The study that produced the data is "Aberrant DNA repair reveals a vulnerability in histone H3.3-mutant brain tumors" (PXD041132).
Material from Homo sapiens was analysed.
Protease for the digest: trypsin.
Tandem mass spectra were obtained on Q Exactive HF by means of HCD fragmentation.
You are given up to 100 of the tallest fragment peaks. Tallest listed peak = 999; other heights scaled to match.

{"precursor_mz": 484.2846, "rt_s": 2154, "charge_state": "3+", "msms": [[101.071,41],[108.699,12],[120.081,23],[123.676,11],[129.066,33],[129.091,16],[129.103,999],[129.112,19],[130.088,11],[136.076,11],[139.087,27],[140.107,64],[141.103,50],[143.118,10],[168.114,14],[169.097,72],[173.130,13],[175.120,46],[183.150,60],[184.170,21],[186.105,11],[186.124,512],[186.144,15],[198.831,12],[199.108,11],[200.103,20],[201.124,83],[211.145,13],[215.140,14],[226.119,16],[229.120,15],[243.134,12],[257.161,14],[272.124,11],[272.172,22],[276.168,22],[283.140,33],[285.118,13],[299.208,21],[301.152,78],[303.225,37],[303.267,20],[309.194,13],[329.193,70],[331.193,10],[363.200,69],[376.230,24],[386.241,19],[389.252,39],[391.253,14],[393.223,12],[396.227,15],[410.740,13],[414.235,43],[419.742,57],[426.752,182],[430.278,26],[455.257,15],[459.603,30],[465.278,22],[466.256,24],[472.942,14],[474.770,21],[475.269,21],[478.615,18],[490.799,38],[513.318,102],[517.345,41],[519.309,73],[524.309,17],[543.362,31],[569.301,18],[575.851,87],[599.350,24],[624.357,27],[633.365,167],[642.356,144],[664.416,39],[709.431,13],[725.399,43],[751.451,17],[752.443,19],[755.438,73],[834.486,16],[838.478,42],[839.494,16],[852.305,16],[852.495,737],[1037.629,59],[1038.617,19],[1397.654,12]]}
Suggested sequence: GKDIGKPIEK[Propionyl]GPR
Confidence in the match: strong
Calculated mass: 1449.8304 Da
Taxon: Homo sapiens
Observed mass: 1449.832 Da
Order taken from the database: none
Peak annotations:
immonium R: 129.112
b2-H2O: 168.114
b2-NH3: 169.097
y1: 175.120
internal PI-CO: 183.150
b2: 186.124
b4-NH3^2+: 199.108
internal DI-CO: 201.124
internal PI: 211.145
internal IE-CO: 215.140
internal DI: 229.120
internal IE: 243.134
y4^2+: 257.161
y2: 272.172
b3-H2O: 283.140
internal IGK: 299.208
b3: 301.152
y3: 329.193
a4: 386.241
b4-H2O: 396.227
b4: 414.235
y7^2+: 426.752
y12^3+: 465.278
y8^2+: 490.799
y4: 513.318
y9^2+: 519.309
internal PIEK[Propionyl]: 524.309
y10^2+: 575.851
b6: 599.350
y11^2+: 633.365
y5: 642.356
y6: 755.438
y7-H2O: 834.486
y7: 852.495